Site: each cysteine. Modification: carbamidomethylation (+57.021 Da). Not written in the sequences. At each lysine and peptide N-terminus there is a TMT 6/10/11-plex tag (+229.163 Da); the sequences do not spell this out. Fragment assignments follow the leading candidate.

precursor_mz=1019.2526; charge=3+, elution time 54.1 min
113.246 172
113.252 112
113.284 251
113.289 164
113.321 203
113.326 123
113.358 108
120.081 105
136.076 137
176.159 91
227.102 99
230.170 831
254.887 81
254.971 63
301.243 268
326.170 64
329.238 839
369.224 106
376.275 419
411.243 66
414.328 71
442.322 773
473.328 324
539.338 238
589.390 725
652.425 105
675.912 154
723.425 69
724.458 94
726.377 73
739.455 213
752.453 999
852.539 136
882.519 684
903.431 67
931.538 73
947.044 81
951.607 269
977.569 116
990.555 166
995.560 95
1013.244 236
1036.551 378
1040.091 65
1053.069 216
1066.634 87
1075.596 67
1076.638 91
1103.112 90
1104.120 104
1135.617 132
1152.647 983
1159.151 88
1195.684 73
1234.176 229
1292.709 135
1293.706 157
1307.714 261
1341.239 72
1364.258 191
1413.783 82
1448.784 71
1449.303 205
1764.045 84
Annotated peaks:
| m/z | ion |
|---|---|
| 376.28 | y1 +K |
| 539.34 | y2 +Y |
| 652.43 | y3 +L |
| 739.46 | y4 +S |
| 852.54 | y5 +L |
| 951.61 | y6 +V |
| 1066.63 | y7 +D |
| 1195.68 | y8 +E |
| 1764.05 | y11 +PNK |
| 882.52 | y11 2+ |
| 947.04 | y12 2+ +E |
| 990.56 | y13 2+ +S |
| 1040.09 | y14 2+ +V |
| 1104.12 | y16 2+ +GA |
| 1152.65 | y17 2+ +P |
| 1234.18 | y18 2+ +Y |
| 1307.71 | y19 2+ +F |
| 1364.26 | y20 2+ +I |
| 329.24 | b1 +V |
| 442.32 | b2 +I |
| 589.39 | b3 +F |
| 752.45 | b4 +Y |
| 977.57 | b7 +PGA |
| 1076.64 | b8 +V |
| 1292.71 | b10 +SE |
| 995.56 | b14 2+ |
| 1053.07 | b15 2+ +D |
| 1159.15 | b17 2+ +VL |
| 301.24 | a1 |
| 414.33 | a2 |
| 724.46 | a4 |
| 1013.24 | parent-H2O 3+ |
| 227.10 | int EP |
| 120.08 | F immonium |
| 136.08 | Y immonium |
| 230.17 | intact tag |
| 1293.71 | b10 iso1 |
Candidate: VIFYPGAVSEPNKEDVLSLYK
ID confidence: 99%
Calculated monoisotopic mass: 3054.7250 Da
Error: +3.6 ppm
Intensity explained: 75%
Backbone bonds with an ion: 17 of 20
Neutral mass: 3054.736 Da

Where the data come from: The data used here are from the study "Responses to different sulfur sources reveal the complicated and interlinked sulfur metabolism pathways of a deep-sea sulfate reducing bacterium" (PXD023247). Taxon: Oceanidesulfovibrio marinus. The peptides result from digestion with trypsin. Instrument = Q Exactive Plus; fragmentation = HCD.